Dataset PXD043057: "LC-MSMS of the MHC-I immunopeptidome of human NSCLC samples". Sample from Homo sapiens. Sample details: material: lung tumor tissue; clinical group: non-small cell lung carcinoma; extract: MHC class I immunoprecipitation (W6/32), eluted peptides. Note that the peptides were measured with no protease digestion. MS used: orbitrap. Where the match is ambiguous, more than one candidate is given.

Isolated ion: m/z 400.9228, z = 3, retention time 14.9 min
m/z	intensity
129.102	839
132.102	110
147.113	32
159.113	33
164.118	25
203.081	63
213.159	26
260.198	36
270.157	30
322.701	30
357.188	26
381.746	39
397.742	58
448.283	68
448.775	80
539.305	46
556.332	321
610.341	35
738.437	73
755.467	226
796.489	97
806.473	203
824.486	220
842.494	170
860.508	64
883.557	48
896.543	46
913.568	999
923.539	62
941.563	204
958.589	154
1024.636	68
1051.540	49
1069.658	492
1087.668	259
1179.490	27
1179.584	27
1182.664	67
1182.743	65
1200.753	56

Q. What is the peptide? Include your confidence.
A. RRKDAKSVKI
Match confidence: 0.99

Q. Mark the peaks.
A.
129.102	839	?
132.102	110	y1
147.113	32	?
159.113	33	?
164.118	25	?
203.081	63	?
213.159	26	?
260.198	36	y2
270.157	30	b4-17^2
322.701	30	?
357.188	26	?
381.746	39	?
397.742	58	?
448.283	68	?
448.775	80	?
539.305	46	b4-17
556.332	321	b4
610.341	35	b5-17
738.437	73	b6-17
755.467	226	b6
796.489	97	?
806.473	203	?
824.486	220	b7-18
842.494	170	b7
860.508	64	?
883.557	48	?
896.543	46	?
913.568	999	a8
923.539	62	?
941.563	204	b8
958.589	154	?
1024.636	68	?
1051.540	49	?
1069.658	492	b9
1087.668	259	?
1179.490	27	?
1179.584	27	?
1182.664	67	?
1182.743	65	?
1200.753	56	p

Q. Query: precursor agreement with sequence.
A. The calculated m/z is 400.9227, so the error is +0.3 ppm.

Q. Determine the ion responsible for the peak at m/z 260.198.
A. Identity of m/z 260.198: y2 - the last 2 residues (KI), charge 1+.

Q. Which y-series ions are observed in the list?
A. y1 and y2.

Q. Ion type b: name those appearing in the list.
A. b4, b6, b7, b8 and b9.